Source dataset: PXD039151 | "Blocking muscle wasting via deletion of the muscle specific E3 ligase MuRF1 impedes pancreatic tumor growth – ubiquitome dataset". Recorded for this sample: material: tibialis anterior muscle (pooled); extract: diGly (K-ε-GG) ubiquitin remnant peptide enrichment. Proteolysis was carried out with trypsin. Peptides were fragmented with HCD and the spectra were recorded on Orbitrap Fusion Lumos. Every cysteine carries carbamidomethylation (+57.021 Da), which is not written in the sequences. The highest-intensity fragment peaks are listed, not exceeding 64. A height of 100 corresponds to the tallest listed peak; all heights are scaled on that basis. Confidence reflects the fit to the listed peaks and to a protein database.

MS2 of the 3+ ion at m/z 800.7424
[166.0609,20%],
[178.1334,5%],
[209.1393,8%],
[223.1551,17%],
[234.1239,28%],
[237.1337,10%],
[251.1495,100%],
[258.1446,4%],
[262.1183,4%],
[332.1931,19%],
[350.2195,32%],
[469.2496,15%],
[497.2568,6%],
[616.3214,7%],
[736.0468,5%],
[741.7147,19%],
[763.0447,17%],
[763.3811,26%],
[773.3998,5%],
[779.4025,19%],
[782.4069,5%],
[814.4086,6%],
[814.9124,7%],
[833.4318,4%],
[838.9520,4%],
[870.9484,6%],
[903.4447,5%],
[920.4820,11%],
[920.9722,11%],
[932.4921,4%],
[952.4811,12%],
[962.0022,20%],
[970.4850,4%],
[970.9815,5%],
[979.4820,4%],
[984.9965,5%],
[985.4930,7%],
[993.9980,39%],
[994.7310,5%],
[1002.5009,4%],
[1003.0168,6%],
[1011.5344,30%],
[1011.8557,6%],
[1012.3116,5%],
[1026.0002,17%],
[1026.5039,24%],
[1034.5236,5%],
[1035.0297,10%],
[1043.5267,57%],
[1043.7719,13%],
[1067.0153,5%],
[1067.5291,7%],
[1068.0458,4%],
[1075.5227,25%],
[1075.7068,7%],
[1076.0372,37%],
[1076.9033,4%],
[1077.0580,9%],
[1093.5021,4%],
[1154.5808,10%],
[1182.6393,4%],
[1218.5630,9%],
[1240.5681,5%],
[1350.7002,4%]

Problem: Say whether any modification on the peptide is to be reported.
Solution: Yes; oxidation on M4 and oxidation on M13.

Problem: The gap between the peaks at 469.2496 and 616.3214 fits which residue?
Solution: The separation is 147.0718, consistent with phenylalanine (F) at residue mass 147.0684.

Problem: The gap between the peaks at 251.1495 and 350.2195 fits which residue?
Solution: Peak-to-peak difference 99.0700; matches valine (V), residue mass 99.0684.

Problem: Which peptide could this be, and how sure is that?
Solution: LHVM(ox)YIGRPVPAM(ox)TWFHGQK
Probability correct: 99%

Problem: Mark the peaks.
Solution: b2+ = 251.1495, y17-CH4SO++ = 993.9980, b3+ = 350.2195, y19+++ iso1 = 763.3811, y18++ = 1075.5227, b17-NH3++ = 1026.5039, y3+ = 332.1931, prec-CH4SO+++ = 779.4025, y17++ = 1026.0002, a2+ = 223.1551, y19+++ = 763.0447, y4+ = 469.2496, y16++ = 952.4811, y16-CH4SO++ = 920.4820, b17++ = 1035.0297, y10+ = 1218.5630, y5+ = 616.3214, y14++ iso1 = 814.9124, y15++ = 870.9484, b4+ = 497.2568, y14++ = 814.4086, b6+ = 773.3998, y14-CH4SO++ = 782.4069, y7+ = 903.4447, y18-NH3++ = 1067.0153, y12-CH4SO+ = 1350.7002, y15-CH4SO++ = 838.9520, y2-NH3+ = 258.1446, b10+ = 1182.6393